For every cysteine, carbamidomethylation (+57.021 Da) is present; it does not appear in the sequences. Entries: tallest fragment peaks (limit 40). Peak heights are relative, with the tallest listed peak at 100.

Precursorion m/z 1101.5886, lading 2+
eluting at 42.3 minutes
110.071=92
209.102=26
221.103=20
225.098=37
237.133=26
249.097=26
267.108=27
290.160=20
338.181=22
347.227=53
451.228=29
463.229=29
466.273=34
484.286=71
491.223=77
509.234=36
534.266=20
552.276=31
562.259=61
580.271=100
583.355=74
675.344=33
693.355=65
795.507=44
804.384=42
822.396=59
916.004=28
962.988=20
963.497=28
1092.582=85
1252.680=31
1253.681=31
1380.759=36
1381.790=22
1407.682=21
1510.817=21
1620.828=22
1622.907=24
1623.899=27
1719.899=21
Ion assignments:
mz,ion
110.071,H immonium
209.102,HA internal
225.098,HS internal
237.133,VH internal
249.097,EH-H2O internal
267.108,EH internal
338.181,HSL internal
347.227,y3
451.228,LEHA internal
466.273,y4-H2O
484.286,y4
491.223,b4-H2O
509.234,b4
552.276,a5
562.259,b5-H2O
580.271,b5
583.355,y5
675.344,b6-H2O
693.355,b6
795.507,y7
804.384,b7-H2O
822.396,b7
916.004,y16^2
962.988,b17-H2O^2
963.497,b17-H2O^2 M+1
1092.582,p-H2O^2
1252.680,y11
1253.681,y11 M+1
1407.682,b12
1622.907,y14
1623.899,y14 M+1
Match: ELEHALEKNEVDLVVHSLK (0.99)
PTMs: none
Molecular formula: C97H160N26O32
Error: -3.0 ppm
Matched intensity: 87%
Bonds covered: 10 of 18
Protein match: Porphobilinogen deaminase (HMBS, P08397)
Location: 80-98

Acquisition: Sampled organism(s): Homo sapiens. Proteolysis was carried out with trypsin. The peptide ions were fragmented by HCD.